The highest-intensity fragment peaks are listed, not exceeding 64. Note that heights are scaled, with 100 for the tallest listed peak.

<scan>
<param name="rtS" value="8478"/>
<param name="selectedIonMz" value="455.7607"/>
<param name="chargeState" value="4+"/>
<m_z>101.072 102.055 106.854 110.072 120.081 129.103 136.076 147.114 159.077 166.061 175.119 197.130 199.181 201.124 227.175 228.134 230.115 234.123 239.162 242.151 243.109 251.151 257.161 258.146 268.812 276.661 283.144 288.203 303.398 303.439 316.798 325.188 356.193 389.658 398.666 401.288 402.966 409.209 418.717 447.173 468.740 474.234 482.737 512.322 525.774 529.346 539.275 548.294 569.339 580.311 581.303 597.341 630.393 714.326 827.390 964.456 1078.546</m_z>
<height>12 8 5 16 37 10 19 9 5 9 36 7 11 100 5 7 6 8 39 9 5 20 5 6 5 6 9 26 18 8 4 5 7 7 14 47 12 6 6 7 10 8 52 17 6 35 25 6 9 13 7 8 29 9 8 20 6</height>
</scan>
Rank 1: IHFQHTAELITQLIR [99%]
Calculated mass: 1819.0105 Da
Precursor error: +1.8 ppm
Explained intensity: 49%
Cleavages seen: 8 of 14
Taxon: Homo sapiens
Measured neutral mass: 1819.014 Da
Order not shown by the fragments: I1-H2, F3-E8
Fragment assignments: immonium Q at 101.072 | immonium E at 102.055 | immonium H at 110.072 | immonium F at 120.081 | y1 at 175.119 | int LI-CO at 199.181 | int LI at 227.175 | int TQ at 230.115 | int QL at 242.151 | b2 at 251.151 | y2 at 288.203 | y3 at 401.288 | b7-H2O++ at 409.209 | b8++ at 482.737 | y4-NH3 at 512.322 | y4 at 529.346 | b9++ at 539.275 | y5 at 630.393 | b8 at 964.456

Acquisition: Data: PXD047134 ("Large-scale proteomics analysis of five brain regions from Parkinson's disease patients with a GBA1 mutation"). The sample comes from Homo sapiens. Sample details: material: brain tissue; clinical group: idiopathic Parkinson's disease. The enzyme used for digestion was trypsin. Instrument: Q Exactive HF; fragmentation: HCD.